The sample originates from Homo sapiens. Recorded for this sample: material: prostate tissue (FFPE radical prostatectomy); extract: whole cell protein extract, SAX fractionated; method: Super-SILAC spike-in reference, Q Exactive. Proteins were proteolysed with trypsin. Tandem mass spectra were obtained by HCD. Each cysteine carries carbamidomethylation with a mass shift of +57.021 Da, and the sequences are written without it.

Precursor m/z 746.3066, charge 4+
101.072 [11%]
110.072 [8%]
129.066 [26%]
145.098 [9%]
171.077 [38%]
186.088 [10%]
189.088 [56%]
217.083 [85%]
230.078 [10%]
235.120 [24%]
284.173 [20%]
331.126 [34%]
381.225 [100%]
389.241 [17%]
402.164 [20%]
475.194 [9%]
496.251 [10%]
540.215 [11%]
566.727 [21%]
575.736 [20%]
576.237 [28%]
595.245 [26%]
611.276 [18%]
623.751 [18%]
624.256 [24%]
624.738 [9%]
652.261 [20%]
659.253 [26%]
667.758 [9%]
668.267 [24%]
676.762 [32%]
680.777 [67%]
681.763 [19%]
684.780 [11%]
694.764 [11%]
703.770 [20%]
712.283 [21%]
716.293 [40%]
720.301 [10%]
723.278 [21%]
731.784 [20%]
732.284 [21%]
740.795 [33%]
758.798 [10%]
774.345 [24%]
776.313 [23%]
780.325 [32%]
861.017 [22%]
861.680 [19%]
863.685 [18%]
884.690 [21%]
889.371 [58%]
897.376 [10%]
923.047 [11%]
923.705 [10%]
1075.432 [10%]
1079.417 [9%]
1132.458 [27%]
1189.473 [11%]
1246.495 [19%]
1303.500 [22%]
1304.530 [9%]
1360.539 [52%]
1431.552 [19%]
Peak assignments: 101.07 [Imm-Q]; 110.07 [Imm-H]; 129.07 [int AG]; 186.09 [int NA]; 189.09 [a2]; 217.08 [b2]; 230.08 [int DN]; 235.12 [int PH]; 284.17 [y2]; 331.13 [b3]; 381.23 [y3]; 402.16 [b4]; 496.25 [y4]; 566.73 [y10++]; 595.25 [y11++]; 611.28 [y5]; 623.75 [y12++]; 624.26 [y12++ isotope]; 652.26 [y13++]; 667.76 [b17-H2O++]; 676.76 [b17++]; 680.78 [y14++]; 703.77 [b18-NH3++]; 712.28 [b18++]; 716.29 [y15++]; 731.78 [b19-H2O++]; 732.28 [b19-NH3++]; 740.80 [b19++]; 774.35 [y6]; 776.31 [b20++]; 780.33 [y17++]; 861.02 [y31+++]; 884.69 [y32+++]; 889.37 [y7]; 897.38 [b24++]; 1075.43 [y9]; 1132.46 [y10]; 1189.47 [y11]; 1246.50 [y12]; 1303.50 [y13]; 1360.54 [y14]; 1431.55 [y15]
Proposed sequence: TDNAGDQHGGGGGGGGGAGAAGGGGGGEN(+0.98)YDDPHK, 99%
Elemental formula: C116H168N42O52
Bond coverage: 19 of 34
From protein: Heterogeneous nuclear ribonucleoprotein L (HNRNPL, P14866)
Location: 63-97
Observed mass: 2981.197 Da
Order taken from the database: T1-D2, G5-G17, G27-E28, H34-K35